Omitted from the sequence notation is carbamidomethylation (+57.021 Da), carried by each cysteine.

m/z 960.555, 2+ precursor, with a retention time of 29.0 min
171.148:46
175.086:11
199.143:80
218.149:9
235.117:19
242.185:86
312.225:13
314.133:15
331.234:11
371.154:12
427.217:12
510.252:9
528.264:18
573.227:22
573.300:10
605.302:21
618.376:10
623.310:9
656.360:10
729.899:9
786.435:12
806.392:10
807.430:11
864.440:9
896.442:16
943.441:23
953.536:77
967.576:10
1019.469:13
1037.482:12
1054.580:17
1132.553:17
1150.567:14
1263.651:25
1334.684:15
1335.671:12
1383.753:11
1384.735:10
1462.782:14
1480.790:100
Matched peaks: y14 1480.790; LK internal 242.185; b2 199.143; y9 953.536; a2 171.148; PH internal 235.117; PSELT internal 528.264; y10 1054.580; PSE internal 314.133; y14-H2O 1462.782; b3 312.225; PSEL internal 427.217; b15-H2O++ 786.435; y13 1383.753; y3 331.234; y6 618.376; b9 967.576; b14-H2O++ 729.899; PHTSSI internal 623.310; y2 218.149
Best hit: VVLKPSELTPHTSSIIAK
Match confidence: 99%
Mods: none
Molecular formula: C87H150N22O26
Matched intensity: 67%
Backbone bonds with an ion: 9 of 17
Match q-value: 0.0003
Protein: Aldehyde dehydrogenase (Fjoh_4713, A5FAQ7)
Organism: Flavobacterium johnsoniae
Residues whose order the peaks leave open: S6-L8, P10-T12, S13-I15, A17-K18

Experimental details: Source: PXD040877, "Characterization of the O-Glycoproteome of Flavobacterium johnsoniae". The sample was sourced from Flavobacterium johnsoniae UW101. Conditions of this sample: strain: UW101; material: soluble fraction; extract: SDS-PAGE gel bands, trypsin digest. Proteins were cut into peptides with trypsin. These spectra were measured on Orbitrap Fusion Lumos.